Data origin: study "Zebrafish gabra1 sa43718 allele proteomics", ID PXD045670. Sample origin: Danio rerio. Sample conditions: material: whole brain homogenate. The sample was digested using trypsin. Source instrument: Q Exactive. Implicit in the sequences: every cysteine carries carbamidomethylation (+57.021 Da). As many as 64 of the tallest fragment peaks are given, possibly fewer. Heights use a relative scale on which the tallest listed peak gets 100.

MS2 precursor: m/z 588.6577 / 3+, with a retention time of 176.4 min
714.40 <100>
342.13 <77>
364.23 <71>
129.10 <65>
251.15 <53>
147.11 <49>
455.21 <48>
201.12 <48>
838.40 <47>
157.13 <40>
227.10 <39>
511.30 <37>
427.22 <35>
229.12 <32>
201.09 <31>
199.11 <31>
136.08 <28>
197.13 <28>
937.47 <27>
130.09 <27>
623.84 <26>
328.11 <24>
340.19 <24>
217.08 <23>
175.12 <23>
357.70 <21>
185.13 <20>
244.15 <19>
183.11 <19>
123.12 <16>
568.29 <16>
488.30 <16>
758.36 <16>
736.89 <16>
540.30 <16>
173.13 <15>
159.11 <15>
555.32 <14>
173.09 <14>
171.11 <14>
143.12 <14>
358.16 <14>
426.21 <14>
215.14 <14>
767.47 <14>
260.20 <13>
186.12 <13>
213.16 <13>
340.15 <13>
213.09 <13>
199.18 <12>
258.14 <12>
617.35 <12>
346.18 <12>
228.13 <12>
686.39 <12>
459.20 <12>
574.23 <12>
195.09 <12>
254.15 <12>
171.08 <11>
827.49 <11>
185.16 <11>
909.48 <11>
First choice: LHLFPDDVLPEDILK
Match confidence: 99%
Mods: none
Precursor error: +0.4 ppm
Ions assigned: 129.10 y1-H2O | 130.09 y1-NH3 | 147.11 y1 | 251.15 b2 | 260.20 y2 | 328.11 internal PDD | 340.19 internal LPE | 342.13 internal PED | 357.70 y6^2 | 364.23 b3 | 455.21 internal LPED | 488.30 y4 | 511.30 b4 | 568.29 internal PEDIL | 617.35 y5 | 714.40 y6 | 827.49 y7 | 838.40 b7 | 909.48 a8 | 937.47 b8